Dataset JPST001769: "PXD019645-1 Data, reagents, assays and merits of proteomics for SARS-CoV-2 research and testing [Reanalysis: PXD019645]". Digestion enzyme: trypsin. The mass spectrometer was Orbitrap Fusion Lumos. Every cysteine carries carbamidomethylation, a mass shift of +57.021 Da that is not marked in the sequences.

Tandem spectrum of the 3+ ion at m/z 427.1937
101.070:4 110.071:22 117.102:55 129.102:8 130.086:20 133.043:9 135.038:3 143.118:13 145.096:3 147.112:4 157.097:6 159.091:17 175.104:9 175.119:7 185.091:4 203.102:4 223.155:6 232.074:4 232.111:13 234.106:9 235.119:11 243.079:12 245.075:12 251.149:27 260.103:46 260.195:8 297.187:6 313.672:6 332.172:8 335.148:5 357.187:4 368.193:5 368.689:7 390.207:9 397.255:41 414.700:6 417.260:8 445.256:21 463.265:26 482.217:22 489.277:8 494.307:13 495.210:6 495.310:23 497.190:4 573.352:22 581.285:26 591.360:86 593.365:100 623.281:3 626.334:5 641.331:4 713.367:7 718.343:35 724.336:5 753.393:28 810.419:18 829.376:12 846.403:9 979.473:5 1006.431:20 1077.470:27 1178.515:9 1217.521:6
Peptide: TTACQHVFCR (confident, 99%)
Chemical formula: C52H82N18O16S2
Error: -0.4 ppm
Explained intensity: 23%
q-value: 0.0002
Order taken from the database: none
Peaks accounted for: 101.070 Q immonium | 110.071 H immonium | 133.043 C(cam) immonium | 175.119 y1 | 185.091 b2-18 | 203.102 b2 | 335.148 y2 | 482.217 y3 | 495.210 y7-17^2+ | 497.190 int. ACQH | 581.285 y4 | 718.343 y5 | 829.376 y6-17 | 846.403 y6 | 1006.431 y7 | 1077.470 y8 | 1178.515 y9